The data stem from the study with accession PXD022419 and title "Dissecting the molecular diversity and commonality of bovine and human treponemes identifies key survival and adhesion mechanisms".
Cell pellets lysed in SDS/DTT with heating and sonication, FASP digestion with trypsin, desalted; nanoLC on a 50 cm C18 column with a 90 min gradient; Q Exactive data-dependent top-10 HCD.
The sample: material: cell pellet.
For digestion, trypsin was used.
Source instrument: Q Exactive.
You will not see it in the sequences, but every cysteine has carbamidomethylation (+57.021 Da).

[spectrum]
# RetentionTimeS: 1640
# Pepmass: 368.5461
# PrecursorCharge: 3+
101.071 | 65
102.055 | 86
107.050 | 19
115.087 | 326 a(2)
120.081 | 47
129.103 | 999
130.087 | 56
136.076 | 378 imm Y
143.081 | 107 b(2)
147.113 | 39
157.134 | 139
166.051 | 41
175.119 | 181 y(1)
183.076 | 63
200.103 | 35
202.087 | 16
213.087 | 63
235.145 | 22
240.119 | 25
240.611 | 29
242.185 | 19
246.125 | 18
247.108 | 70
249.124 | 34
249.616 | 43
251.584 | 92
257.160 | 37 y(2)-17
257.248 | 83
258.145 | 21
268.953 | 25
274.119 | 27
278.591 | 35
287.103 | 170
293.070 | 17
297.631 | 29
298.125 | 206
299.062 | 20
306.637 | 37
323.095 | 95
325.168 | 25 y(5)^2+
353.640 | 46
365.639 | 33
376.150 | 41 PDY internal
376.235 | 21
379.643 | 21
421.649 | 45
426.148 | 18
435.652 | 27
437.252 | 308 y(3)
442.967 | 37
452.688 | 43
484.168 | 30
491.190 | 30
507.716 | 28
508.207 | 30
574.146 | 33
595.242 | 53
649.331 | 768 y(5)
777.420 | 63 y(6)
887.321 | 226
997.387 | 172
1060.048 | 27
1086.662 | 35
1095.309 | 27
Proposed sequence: AAALKPDYVR
Confidence in the match: 0.95
Modifications: none
Monoisotopic mass: 1102.6135 Da
Matched intensity: 37%
Backbone bonds with an ion: 5 of 9
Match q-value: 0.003
Observed mass: 1102.616 Da